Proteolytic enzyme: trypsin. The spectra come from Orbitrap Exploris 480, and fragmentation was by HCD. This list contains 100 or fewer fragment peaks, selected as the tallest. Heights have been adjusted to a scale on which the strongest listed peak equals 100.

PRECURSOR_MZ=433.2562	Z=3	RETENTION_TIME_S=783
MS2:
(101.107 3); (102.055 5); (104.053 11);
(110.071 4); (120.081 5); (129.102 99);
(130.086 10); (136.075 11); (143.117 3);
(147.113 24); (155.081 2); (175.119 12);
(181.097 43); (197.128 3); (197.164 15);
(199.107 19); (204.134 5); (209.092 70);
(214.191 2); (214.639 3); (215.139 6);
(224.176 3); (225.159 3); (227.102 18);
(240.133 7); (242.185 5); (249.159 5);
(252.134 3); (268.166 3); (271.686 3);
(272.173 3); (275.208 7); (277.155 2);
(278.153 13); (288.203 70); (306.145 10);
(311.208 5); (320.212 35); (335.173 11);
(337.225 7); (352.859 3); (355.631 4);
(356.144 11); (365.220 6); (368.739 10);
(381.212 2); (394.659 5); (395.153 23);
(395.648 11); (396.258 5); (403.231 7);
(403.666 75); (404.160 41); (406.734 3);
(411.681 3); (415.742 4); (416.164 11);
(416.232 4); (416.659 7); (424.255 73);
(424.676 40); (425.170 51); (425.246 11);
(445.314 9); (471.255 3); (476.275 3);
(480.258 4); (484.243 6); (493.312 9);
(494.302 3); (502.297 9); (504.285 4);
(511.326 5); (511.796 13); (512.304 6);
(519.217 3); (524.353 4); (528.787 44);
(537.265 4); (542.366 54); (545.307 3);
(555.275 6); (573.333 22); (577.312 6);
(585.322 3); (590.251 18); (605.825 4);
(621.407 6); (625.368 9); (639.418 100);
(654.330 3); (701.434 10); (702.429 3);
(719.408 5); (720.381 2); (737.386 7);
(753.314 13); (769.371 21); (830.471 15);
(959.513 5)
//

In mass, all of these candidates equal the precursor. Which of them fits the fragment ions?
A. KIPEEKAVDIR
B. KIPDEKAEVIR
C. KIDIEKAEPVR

Option A. The counts of b and y ions that match are 13 for A, 7 for B and 4 for C.

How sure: 99%
Fragment matches: y1 +R = 175.119 | y2 +I = 288.203 | y3 +D = 403.231 | y4 +V = 502.297 | y5 +A = 573.333 | y6 +K = 701.434 | y7 +E = 830.471 | y7++ = 415.742 | y8 +E = 959.513 | y8++ = 480.258 | y9++ +P = 528.787 | y9+++ = 352.859 | y10++ +I = 585.322 | b2 +KI = 242.185 | y7-H2O++ = 406.734 | y8-H2O++ = 471.255 | b2-H2O = 224.176 | b2-NH3 = 225.159 | a1 = 101.107 | a2 = 214.191 | imm(E) = 102.055